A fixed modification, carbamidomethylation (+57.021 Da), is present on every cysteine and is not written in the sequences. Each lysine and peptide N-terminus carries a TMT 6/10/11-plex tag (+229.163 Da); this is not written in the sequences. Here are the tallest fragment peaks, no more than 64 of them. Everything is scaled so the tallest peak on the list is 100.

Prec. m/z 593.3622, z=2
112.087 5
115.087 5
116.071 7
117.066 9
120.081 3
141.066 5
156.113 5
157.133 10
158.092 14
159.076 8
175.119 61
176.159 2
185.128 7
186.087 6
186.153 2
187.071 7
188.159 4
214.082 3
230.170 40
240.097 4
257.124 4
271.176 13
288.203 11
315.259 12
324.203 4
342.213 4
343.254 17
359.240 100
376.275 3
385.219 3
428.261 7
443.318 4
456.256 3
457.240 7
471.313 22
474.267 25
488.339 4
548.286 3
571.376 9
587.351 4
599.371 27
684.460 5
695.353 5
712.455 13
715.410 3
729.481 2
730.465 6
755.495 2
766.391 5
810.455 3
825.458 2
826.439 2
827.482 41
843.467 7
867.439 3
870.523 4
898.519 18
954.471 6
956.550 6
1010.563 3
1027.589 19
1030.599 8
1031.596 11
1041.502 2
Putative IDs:
1) LQQLN[Deamidated]AIR | high
Mods: deamidation on N5 | Calculated mass: 1184.7080 Da | Bond coverage: 7 of 7 | Observed mass: 1184.710 Da | Residues whose order the peaks leave open: none
Labelled peaks:
112.087 5 Imm-R-NH3
115.087 5 ?
116.071 7 ?
117.066 9 ?
120.081 3 ?
141.066 5 ?
156.113 5 ?
157.133 10 internal-AI-CO
158.092 14 y1-NH3
159.076 8 internal-N[Deamidated]A-CO
175.119 61 y1
176.159 2 ?
185.128 7 internal-AI
186.087 6 ?
186.153 2 ?
187.071 7 internal-N[Deamidated]A
188.159 4 ?
214.082 3 ?
230.170 40 whole tag
240.097 4 ?
257.124 4 internal-QQ
271.176 13 y2-NH3
288.203 11 y2
315.259 12 a1
324.203 4 ?
342.213 4 y3-NH3
343.254 17 b1
359.240 100 y3
376.275 3 ?
385.219 3 ?
428.261 7 ?
443.318 4 a2
456.256 3 y4-H2O
457.240 7 y4-NH3
471.313 22 b2
474.267 25 y4
488.339 4 ?
548.286 3 ?
571.376 9 a3
587.351 4 y5
599.371 27 b3
684.460 5 a4
695.353 5 ?
712.455 13 b4
715.410 3 y6
729.481 2 ?
730.465 6 ?
755.495 2 ?
766.391 5 ?
810.455 3 b5-NH3
825.458 2 ?
826.439 2 y7-NH3
827.482 41 b5
843.467 7 y7
867.439 3 ?
870.523 4 a6
898.519 18 b6
954.471 6 ?
956.550 6 ?
1010.563 3 ?
1027.589 19 ?
1030.599 8 ?
1031.596 11 ?
1041.502 2 ?

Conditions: This sample is of Drosophila melanogaster origin. Conditions of this sample: material: embryos; time: 18-24 h after egg laying; extract: anti-HA immunoprecipitation; mixed conditions: BRWD3-HA IP and Oregon-R control IP, 3 replicates each. The protein sample was treated with trypsin for digestion. Fragment spectra were generated by HCD and measured on Orbitrap Fusion.